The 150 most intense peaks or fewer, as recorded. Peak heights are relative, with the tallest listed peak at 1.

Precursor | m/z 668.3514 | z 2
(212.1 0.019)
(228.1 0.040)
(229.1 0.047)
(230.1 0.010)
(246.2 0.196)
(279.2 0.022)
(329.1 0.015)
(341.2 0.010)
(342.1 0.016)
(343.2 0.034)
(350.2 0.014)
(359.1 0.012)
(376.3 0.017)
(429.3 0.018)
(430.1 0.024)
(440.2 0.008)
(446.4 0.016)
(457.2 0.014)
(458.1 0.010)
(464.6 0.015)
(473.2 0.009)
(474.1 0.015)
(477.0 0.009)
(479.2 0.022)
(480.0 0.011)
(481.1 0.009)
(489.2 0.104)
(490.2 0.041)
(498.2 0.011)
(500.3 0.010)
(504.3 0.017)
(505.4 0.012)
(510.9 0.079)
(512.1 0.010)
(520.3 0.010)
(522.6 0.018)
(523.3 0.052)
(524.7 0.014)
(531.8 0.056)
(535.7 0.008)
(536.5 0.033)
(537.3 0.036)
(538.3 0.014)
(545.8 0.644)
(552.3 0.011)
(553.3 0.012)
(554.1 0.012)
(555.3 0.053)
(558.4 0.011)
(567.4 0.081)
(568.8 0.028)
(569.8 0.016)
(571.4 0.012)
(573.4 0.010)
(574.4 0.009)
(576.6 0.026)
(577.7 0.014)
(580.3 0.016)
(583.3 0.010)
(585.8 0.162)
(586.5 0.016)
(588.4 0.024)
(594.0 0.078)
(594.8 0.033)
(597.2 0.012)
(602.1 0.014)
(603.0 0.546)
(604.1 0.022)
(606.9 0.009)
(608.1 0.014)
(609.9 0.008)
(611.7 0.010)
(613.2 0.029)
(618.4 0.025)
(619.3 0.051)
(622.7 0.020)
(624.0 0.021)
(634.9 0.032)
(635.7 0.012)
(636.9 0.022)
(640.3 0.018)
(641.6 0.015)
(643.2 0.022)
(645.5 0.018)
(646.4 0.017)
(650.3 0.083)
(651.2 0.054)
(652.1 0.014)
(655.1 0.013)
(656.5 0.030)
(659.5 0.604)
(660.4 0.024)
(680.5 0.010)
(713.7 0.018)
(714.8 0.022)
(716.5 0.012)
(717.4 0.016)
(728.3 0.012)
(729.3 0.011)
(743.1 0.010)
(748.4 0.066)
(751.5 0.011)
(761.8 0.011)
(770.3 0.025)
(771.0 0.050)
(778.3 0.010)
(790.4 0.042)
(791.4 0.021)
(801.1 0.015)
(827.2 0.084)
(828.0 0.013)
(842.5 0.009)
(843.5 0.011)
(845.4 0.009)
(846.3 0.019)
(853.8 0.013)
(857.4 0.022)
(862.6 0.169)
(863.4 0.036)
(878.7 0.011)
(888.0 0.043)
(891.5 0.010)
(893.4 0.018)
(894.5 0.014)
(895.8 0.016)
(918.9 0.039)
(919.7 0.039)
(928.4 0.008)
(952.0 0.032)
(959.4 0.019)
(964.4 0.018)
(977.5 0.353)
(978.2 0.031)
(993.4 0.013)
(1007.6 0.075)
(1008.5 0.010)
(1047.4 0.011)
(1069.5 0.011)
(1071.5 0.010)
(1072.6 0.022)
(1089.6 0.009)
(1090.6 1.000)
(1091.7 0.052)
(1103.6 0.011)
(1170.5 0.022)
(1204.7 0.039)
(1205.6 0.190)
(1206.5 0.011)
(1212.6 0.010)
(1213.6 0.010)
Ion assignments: y2 246.2; y5 588.4; b1 343.2; b3 619.3; b4 748.4; b5 862.6; b6 977.5; b7 1090.6; b8 1204.7; y2-H2O 228.1; y2-NH3 229.1; b7-H2O 1072.6; parent-H2O++ 659.5; b5 isotope 863.4; b7 isotope 1091.7
Sequence: (+229.16)-LFEENDINL
Est. probability: 0.99
Modified residues: a TMT 6/10/11-plex tag on the N-terminus; Matched intensity: 38%; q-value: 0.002; From protein: Phenylalanine-4-hydroxylase (Pah, P04176); Residues: 54-62; Organism: Rattus norvegicus; Cleavage: one end was not made by the enzyme; Stretches of unproven order: F2-E3

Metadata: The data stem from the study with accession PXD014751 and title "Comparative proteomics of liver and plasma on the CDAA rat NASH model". The sample was prepared from Rattus norvegicus. Sample conditions: strain: Han Wistar (RjHan:WI); time: 12 weeks on diet; diet: CDAA and CSAA animals mixed in one TMT plex. Enzyme used for proteolysis: trypsin. Instrument: Orbitrap Fusion Lumos; fragmentation: CID. Fragment masses are of low resolution, good to about 0.5 m/z.